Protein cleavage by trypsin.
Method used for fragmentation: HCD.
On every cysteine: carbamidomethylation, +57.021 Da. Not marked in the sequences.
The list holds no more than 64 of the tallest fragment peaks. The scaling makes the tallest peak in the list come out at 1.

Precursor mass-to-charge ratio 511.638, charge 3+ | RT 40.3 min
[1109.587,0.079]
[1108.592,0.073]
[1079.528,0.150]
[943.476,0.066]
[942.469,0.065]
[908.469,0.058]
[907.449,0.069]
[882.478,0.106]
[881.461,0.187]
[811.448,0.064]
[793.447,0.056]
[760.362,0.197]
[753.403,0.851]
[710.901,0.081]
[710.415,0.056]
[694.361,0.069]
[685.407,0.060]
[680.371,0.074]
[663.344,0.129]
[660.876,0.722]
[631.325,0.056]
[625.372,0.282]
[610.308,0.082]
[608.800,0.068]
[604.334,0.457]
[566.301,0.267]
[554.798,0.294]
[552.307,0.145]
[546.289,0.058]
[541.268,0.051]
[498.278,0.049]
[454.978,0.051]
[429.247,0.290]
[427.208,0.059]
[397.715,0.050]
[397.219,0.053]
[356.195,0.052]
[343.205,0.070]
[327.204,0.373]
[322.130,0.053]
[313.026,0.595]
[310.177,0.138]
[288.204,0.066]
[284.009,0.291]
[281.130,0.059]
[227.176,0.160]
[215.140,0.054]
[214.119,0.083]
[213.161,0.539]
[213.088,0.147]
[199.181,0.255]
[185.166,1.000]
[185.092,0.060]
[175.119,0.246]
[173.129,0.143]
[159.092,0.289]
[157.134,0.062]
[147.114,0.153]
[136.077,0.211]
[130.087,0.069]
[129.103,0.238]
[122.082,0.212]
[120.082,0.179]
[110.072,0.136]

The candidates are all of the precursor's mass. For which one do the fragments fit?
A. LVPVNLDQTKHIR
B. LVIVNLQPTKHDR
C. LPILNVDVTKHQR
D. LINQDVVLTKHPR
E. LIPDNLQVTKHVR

Pick B, LVIVNLQPTKHDR. Matching the b and y ions to the spectrum gives 5 for A, 10 for B, 2 for C, 3 for D and 3 for E.

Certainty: firm
Assignments: 175.119 y1+, 427.208 y3+, 753.403 y6+, 881.461 y7+, 1108.592 y9+, 554.798 y9++, 604.334 y10++, 660.876 y11++, 710.415 y12++, 213.161 b2+, 546.289 y9-NH3++, 185.166 a2+, 214.119 int VN, 327.204 int IVN, 356.195 int NLQ, 110.072 imm(H), 1109.587 y9+ isotope